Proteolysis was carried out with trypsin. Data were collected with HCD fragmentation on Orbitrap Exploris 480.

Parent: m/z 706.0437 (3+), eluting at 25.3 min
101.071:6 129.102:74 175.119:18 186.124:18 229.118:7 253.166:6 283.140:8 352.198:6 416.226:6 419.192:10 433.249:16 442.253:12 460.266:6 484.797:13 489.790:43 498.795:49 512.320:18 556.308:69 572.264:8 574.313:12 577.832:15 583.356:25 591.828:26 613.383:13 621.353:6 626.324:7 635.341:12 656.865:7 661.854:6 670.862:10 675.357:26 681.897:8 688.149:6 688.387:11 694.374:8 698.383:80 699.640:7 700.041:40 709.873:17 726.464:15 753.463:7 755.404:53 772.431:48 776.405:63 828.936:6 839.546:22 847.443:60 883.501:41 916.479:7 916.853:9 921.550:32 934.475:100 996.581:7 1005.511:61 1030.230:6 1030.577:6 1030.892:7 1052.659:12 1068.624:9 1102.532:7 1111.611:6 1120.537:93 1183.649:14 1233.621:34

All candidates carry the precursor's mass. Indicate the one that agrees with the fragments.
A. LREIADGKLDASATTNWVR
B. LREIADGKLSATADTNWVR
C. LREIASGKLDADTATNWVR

Choice A (LREIADGKLDASATTNWVR).

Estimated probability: 99%
Peak labels:
175.12,y1
186.12,internal-GK
229.12,internal-LD
253.17,b2-NH3
433.25,b8-H2O²⁺
442.25,b8²⁺
460.27,y3
489.79,b9-H2O²⁺
498.80,b9²⁺
512.32,b4
556.31,b10²⁺
574.31,y4
583.36,b5
591.83,b11²⁺
635.34,b12²⁺
661.85,b13-H2O²⁺
670.86,b13²⁺
675.36,y5
698.38,b6
700.04,prec-H2O³⁺
709.87,y13²⁺
755.40,b7
776.41,y6
828.94,b16²⁺
847.44,y7
883.50,b8
934.48,y8
996.58,b9
1005.51,y9
1102.53,y10-H2O
1111.61,b10
1120.54,y10
1233.62,y11
Another precursor seems to contribute: DSGVNVIIGVRPGK, charge 2, m/z 705.91; its peaks: b6 572.26, y6 613.38, y7 726.46, y8 839.55, y10 1052.66